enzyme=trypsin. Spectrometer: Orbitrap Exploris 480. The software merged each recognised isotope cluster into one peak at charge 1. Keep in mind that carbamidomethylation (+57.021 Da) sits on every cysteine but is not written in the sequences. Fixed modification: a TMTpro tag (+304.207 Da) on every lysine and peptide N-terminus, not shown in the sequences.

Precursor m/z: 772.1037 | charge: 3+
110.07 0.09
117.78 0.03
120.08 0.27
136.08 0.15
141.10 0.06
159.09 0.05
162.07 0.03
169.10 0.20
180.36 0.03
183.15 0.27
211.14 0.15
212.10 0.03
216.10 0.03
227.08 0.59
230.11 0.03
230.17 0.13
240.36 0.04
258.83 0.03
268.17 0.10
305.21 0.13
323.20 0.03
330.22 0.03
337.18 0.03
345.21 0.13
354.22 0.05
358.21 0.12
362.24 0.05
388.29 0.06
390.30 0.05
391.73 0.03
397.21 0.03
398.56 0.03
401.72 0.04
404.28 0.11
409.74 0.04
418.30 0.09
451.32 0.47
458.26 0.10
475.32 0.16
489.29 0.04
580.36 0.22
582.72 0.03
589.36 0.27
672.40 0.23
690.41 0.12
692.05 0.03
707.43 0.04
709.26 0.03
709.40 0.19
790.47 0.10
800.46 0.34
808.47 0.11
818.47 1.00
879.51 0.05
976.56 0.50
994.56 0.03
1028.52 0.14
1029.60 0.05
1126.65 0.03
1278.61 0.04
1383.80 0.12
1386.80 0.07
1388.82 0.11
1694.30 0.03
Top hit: GINTQPIFYPAVEEK [0.99]
Formula: C95[13C]14H170N20[15N]4O30; Monoisotopic mass: 2313.2866 Da; Observed mass: 2313.289 Da
Ions assigned: y1 at 451.32, y2 at 580.36, y3 at 709.40, y4 at 808.47, y5 at 879.51, y6 at 976.56, b1 at 362.24, b2 at 475.32, b3 at 589.36, b4 at 690.41, b5 at 818.47, b4-H2O at 672.40, b5-H2O at 800.46, a5 at 790.47, internal PA-CO at 141.10, internal PA at 169.10, internal PI-CO at 183.15, internal PI at 211.14, internal TQ-H2O at 212.10, internal NT at 216.10, internal TQ at 230.11, internal PAV at 268.17, internal PIF at 358.21, internal PAVE at 397.21, imm. F at 120.08, imm. Y at 136.08, intact tag at 305.21